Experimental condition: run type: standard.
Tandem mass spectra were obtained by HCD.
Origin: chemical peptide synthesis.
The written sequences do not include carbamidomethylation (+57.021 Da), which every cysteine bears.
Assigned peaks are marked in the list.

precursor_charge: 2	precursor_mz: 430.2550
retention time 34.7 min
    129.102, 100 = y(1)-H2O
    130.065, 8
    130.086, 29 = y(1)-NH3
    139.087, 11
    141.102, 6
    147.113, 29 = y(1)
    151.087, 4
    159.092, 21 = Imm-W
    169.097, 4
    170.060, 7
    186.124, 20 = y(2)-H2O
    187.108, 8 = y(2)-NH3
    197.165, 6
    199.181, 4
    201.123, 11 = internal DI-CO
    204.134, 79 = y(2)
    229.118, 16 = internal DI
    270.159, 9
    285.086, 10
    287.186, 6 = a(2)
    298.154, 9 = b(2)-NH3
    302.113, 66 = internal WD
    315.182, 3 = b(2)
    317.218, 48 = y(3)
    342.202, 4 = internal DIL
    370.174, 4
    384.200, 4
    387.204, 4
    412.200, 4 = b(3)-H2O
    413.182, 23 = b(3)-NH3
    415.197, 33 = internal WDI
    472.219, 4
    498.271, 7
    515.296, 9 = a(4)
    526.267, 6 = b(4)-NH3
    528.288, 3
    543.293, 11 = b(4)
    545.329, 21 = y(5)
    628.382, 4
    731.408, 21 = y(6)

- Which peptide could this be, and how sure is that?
  1. KWDILGK, very high

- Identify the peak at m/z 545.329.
  The ion at m/z 545.329 is y(5), corresponding to the last 5 residues (DILGK), charge 1+.

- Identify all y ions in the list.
  y1, y2, y3, y5 and y6.

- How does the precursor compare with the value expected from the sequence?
  That is an error of -1.0 ppm, since the calculated m/z is 430.2554.

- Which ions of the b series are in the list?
  b2 and b4.